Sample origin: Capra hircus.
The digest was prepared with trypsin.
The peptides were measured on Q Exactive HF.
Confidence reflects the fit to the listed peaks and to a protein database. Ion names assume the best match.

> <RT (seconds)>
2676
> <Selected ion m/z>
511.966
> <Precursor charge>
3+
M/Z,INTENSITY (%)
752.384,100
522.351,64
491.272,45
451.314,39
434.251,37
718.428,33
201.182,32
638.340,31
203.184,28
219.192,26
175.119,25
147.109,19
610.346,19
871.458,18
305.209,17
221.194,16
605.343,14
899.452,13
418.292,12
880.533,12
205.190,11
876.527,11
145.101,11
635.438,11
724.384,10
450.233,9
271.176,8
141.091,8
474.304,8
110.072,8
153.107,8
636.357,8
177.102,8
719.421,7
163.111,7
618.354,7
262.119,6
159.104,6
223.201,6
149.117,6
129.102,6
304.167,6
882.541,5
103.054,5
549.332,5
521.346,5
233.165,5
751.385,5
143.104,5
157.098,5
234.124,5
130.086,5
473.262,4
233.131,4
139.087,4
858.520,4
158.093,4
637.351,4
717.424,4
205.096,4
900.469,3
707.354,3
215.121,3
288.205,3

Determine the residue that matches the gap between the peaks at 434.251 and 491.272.
Observed 57.021, residue mass 57.021, matched to glycine (G).

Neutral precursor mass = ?
1532.876 Da, from (m/z − 1.00728) × 3.

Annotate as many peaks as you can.
y(1) at 451.314 | y(2) at 522.351 | y(3) at 635.438 | b(1) at 434.251 | b(2) at 491.272 | b(3) at 638.340 | b(4) at 752.384 | b(5) at 899.452 | b(2)-18 at 473.262 | a(3) at 610.346 | a(4) at 724.384 | a(5) at 871.458 | GF-28 internal at 177.102 | GF internal at 205.096 | FN-28 internal at 234.124 | FN internal at 262.119 | whole tag at 305.209

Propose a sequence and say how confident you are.
#1 (itraq8)-EGFNFLAK(itraq8) (prob. 99%)